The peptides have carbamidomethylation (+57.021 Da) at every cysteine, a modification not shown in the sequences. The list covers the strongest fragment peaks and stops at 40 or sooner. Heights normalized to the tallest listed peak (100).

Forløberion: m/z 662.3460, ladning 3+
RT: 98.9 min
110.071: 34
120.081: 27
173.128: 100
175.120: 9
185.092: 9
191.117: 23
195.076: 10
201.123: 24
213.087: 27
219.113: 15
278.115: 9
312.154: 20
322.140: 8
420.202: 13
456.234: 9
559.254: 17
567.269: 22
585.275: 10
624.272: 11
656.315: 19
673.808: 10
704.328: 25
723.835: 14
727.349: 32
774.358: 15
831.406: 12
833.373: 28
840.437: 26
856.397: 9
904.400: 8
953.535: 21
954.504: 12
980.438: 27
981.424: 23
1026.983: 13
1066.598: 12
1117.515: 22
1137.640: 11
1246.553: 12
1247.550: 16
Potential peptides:
1. AFVEWSQALLLAAEGSHR (99%)
Modified residues: none
Calculated monoisotopic mass: 1984.0167 Da
Precursor mass error: -0.2 ppm
Matched intensity: 33%
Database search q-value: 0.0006
Residues the ladder does not order: A1-F2, V3-Q7, G15-H17
Interpreted peaks: 175.120 = y1, 456.234 = y4, 585.275 = y5, 656.315 = y6, 727.349 = y7, 840.437 = y8, 1066.598 = y10, 1137.640 = y11, 219.113 = b2, 567.269 = y5-H2O, 191.117 = a2, 110.071 = Imm-H, 120.081 = Imm-F

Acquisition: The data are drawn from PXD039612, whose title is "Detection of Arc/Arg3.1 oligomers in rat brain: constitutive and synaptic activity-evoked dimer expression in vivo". Organism: Rattus norvegicus. The study asks whether Arc/Arg3.1 forms oligomers in mammalian brain, using in situ crosslinking, Arc immunoprecipitation and SDS-PAGE. Gel bands matching Arc monomer, dimer or oligomer sizes were excised and analysed by LC-MS/MS to confirm Arc in them. Dentate gyrus tissue after LTP induction in rats was compared with contralateral control tissue by immunoblotting. Enzymatic digestion was performed using trypsin. Instrument: Orbitrap Exploris 480, HCD.